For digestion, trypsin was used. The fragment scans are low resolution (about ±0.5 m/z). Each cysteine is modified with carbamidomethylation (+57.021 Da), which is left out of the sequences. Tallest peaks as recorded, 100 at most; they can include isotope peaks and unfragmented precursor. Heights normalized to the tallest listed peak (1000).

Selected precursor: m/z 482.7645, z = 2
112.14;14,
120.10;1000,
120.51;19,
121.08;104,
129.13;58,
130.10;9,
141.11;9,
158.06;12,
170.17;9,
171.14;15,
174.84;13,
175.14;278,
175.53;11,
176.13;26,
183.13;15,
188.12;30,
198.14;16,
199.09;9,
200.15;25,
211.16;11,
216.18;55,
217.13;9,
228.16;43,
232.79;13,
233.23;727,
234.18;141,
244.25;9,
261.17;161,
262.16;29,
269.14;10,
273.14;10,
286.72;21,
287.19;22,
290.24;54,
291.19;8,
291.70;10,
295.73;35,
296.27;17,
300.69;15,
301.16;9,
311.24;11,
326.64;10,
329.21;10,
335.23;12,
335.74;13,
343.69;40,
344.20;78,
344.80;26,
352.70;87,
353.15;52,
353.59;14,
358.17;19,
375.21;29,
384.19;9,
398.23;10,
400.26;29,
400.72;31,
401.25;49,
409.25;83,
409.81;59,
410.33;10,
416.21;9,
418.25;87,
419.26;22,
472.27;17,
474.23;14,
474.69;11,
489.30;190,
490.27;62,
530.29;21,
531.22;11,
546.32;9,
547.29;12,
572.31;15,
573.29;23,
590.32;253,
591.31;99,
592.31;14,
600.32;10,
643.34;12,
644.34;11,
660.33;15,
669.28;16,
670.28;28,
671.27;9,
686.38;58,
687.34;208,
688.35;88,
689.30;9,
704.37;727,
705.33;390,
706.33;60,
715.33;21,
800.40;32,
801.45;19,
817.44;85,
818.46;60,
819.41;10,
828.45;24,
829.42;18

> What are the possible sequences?
FLNTAKDR
Match probability: 0.99
Other contenders: nothing close

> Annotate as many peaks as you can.
- y1, 175.14
- a2, 233.23
- b2, 261.17
- y2, 290.24
- y5++, 295.73
- y6++, 352.70
- b3, 375.21
- y3-NH3, 401.25
- y7++, 409.25
- y3, 418.25
- y3 M+1, 419.26
- y4, 489.30
- y4 M+1, 490.27
- b5-NH3, 530.29
- y5-NH3, 573.29
- y5, 590.32
- y5 M+1, 591.31
- y6-H2O, 686.38
- y6-NH3, 687.34
- y6-NH3 M+1, 688.35
- y6, 704.37
- y6 M+1, 705.33
- y7-NH3, 800.40
- y7-NH3 M+1, 801.45
- y7, 817.44